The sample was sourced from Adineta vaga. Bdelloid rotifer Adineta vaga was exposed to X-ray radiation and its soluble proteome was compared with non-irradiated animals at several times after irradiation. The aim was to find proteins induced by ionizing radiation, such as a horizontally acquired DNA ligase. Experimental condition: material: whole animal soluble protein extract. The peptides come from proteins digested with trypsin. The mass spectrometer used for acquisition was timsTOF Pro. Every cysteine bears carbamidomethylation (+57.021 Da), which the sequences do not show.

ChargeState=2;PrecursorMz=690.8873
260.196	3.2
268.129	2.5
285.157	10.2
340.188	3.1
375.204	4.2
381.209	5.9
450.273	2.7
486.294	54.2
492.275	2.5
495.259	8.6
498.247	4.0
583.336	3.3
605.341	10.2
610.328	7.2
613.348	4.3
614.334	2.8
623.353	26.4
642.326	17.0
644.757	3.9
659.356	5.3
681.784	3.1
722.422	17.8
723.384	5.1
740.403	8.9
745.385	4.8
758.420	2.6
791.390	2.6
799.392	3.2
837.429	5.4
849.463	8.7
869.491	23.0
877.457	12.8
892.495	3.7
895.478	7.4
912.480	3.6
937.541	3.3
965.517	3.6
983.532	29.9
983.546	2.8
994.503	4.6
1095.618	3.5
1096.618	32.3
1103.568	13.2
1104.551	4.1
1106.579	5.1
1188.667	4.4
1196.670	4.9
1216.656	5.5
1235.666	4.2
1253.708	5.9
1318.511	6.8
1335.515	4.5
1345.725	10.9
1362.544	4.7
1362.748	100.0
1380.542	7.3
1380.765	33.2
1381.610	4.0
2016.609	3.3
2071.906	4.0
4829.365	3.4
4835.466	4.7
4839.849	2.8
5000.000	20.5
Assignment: QGVLNFVHPELK
Chance of being right: 0.99
Other contenders: none found
Monoisotopic mass: 1379.7561 Da
Precursor mass error: +2.8 ppm
Bond coverage: 7 of 11
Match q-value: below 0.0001
Peak identities:
260.196	3.2 = y2
268.129	2.5 = b3-17
285.157	10.2 = b3
340.188	3.1 = internal PEL
375.204	4.2 = internal LNF
381.209	5.9 = b4-17
450.273	2.7 = unknown
486.294	54.2 = y4
492.275	2.5 = y8^2
495.259	8.6 = b5-17
498.247	4.0 = internal NFVH
583.336	3.3 = unknown
605.341	10.2 = y5-18
610.328	7.2 = unknown
613.348	4.3 = unknown
614.334	2.8 = unknown
623.353	26.4 = y5
642.326	17.0 = b6-17
644.757	3.9 = unknown
659.356	5.3 = b6
681.784	3.1 = unknown
722.422	17.8 = y6
723.384	5.1 = unknown
740.403	8.9 = b7-18
745.385	4.8 = unknown
758.420	2.6 = b7
791.390	2.6 = unknown
799.392	3.2 = unknown
837.429	5.4 = unknown
849.463	8.7 = unknown
869.491	23.0 = y7
877.457	12.8 = unknown
892.495	3.7 = unknown
895.478	7.4 = b8
912.480	3.6 = unknown
937.541	3.3 = unknown
965.517	3.6 = y8-18
983.532	29.9 = y8
983.546	2.8 = unknown
994.503	4.6 = unknown
1095.618	3.5 = unknown
1096.618	32.3 = y9
1103.568	13.2 = b10-18
1104.551	4.1 = b10-17
1106.579	5.1 = unknown
1188.667	4.4 = unknown
1196.670	4.9 = unknown
1216.656	5.5 = b11-18
1235.666	4.2 = y11-17
1253.708	5.9 = unknown
1318.511	6.8 = unknown
1335.515	4.5 = unknown
1345.725	10.9 = unknown
1362.544	4.7 = unknown
1362.748	100.0 = unknown
1380.542	7.3 = unknown
1380.765	33.2 = precursor
1381.610	4.0 = unknown
2016.609	3.3 = unknown
2071.906	4.0 = unknown
4829.365	3.4 = unknown
4835.466	4.7 = unknown
4839.849	2.8 = unknown
5000.000	20.5 = unknown